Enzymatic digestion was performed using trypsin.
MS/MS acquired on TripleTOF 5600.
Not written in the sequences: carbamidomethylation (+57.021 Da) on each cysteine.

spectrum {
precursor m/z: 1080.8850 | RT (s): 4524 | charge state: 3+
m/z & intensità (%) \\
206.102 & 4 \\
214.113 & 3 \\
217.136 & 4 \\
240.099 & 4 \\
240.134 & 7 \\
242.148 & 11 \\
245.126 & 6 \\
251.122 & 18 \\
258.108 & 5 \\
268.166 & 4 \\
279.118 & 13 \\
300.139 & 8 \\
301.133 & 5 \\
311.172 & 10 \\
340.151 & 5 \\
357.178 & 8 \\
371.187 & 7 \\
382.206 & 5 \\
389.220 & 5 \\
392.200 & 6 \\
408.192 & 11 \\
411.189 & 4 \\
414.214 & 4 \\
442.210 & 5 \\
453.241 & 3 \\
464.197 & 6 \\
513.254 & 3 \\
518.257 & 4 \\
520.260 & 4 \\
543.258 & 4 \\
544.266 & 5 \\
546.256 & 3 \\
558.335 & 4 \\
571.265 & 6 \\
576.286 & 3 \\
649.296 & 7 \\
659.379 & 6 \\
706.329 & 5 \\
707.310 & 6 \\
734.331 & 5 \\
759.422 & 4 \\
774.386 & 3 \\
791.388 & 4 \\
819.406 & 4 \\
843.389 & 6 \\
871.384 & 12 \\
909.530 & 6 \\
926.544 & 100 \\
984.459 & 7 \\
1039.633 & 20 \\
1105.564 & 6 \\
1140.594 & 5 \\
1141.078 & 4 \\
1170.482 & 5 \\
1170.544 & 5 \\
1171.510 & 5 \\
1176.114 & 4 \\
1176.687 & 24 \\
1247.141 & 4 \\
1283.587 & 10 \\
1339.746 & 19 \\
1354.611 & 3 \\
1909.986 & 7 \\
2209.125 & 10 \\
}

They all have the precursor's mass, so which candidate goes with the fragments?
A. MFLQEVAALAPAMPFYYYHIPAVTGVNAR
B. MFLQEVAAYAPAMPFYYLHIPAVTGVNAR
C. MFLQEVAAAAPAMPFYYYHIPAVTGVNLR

C - MFLQEVAAAAPAMPFYYYHIPAVTGVNLR. b and y ions with a match: 7 for A, 7 for B and 16 for C.

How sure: secure
Annotation: [(558.335, "y5"), (659.379, "y6"), (926.544, "y9"), (1039.633, "y10"), (1176.687, "y11"), (1339.746, "y12"), (1909.986, "y16"), (2209.125, "y19"), (1140.594, "y20++"), (1176.114, "y21++"), (1247.141, "y23++"), (279.118, "b2"), (392.200, "b3"), (520.260, "b4"), (649.296, "b5"), (819.406, "b7"), (251.122, "a2"), (217.136, "internal PF-CO"), (240.099, "internal QE-H2O"), (240.134, "internal AAP"), (242.148, "internal LQ"), (245.126, "internal PF"), (258.108, "internal QE"), (268.166, "internal PAV"), (300.139, "internal PAM"), (311.172, "internal AAAP"), (357.178, "internal QEV"), (389.220, "internal FLQ"), (408.192, "internal PFY"), (414.214, "internal YHI"), (464.197, "internal YYH")]